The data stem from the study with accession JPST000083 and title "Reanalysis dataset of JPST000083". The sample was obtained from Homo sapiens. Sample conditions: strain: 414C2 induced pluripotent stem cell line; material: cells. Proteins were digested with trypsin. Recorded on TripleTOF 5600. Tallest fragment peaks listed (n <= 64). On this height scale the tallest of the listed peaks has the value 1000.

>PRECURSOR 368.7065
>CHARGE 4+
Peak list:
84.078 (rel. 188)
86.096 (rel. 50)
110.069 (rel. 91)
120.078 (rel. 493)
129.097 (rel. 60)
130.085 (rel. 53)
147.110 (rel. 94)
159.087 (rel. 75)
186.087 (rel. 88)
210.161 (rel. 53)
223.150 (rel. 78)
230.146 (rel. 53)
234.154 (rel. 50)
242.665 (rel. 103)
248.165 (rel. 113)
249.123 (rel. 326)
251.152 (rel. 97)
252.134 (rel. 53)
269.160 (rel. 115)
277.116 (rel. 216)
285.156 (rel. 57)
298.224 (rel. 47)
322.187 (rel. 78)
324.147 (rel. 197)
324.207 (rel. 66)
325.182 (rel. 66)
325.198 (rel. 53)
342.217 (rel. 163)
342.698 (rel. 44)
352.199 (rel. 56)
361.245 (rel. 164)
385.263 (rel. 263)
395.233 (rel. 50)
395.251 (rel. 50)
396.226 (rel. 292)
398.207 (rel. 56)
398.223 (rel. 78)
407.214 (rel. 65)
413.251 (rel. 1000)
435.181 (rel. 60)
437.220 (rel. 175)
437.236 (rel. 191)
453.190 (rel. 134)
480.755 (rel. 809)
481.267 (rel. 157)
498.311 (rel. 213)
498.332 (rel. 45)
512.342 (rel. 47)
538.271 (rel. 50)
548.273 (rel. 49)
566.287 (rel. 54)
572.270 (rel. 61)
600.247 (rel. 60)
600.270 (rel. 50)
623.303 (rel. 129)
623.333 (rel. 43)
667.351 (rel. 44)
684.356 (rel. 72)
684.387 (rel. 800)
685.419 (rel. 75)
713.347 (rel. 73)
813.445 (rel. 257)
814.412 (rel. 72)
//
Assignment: KVNAVFEWHITK
Confidence in the match: 99%
Could also be: none close
Modified residues: none
Mass error: -1.0 ppm
Share of listed intensity explained: 64%
Protein match: Peroxisomal multifunctional enzyme type 2 (HSD17B4, P51659)
Residues: 645-656
Organism: Homo sapiens
Order taken from the database: K1-N3, T11-K12
Peak labels: 86.096 [imm L/I], 110.069 [imm H], 120.078 [imm F], 130.085 [y1-NH3], 210.161 [b2-H2O], 230.146 [y2-H2O], 248.165 [y2], 251.152 [HI internal], 285.156 [VNA internal], 324.147 [WH internal], 324.207 [b3-H2O], 325.182 [b3-NH3], 342.217 [b3], 342.698 [y5²⁺], 352.199 [HIT internal], 361.245 [y3], 395.233 [b4-H2O], 396.226 [b4-NH3], 398.207 [y6-H2O²⁺], 407.214 [y6²⁺], 413.251 [b4], 435.181 [EWH-H2O internal], 437.236 [WHI internal], 453.190 [EWH internal], 480.755 [y7²⁺], 498.311 [y4], 667.351 [y5-NH3], 684.387 [y5], 813.445 [y6]